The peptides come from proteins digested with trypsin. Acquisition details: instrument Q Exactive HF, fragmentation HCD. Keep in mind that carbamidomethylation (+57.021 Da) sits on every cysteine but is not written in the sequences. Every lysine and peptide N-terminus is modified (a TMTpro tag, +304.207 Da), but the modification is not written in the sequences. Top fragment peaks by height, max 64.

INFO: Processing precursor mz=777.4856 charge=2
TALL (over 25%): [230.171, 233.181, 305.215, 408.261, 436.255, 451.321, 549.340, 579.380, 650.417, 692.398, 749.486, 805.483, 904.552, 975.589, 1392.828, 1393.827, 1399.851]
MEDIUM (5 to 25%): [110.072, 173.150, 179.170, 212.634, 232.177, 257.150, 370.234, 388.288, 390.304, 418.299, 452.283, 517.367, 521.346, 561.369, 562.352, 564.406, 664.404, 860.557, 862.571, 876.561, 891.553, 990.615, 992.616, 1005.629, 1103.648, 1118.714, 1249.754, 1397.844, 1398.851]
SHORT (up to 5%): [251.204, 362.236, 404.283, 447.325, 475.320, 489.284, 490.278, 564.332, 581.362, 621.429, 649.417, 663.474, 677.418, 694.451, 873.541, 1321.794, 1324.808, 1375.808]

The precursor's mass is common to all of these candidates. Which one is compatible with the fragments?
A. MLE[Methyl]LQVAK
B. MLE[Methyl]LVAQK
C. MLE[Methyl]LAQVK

B fits best.

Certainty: probable, 90%
Fragment assignments:
b3 692.398
b1 436.255
b4 805.483
y1 451.321
y3 650.417
b5 904.552
b2 549.340
whole tag 305.215
y4 749.486
y2 579.380
b6 975.589
a1 408.261
y5 862.571
y6 1005.629
b7 1103.648
y7 1118.714
y2-NH3 562.352
a3 664.404
a2 521.346
a5 876.561
internal LE[Methyl] 257.150
y2-H2O 561.369
internal LE[Methyl]L 370.234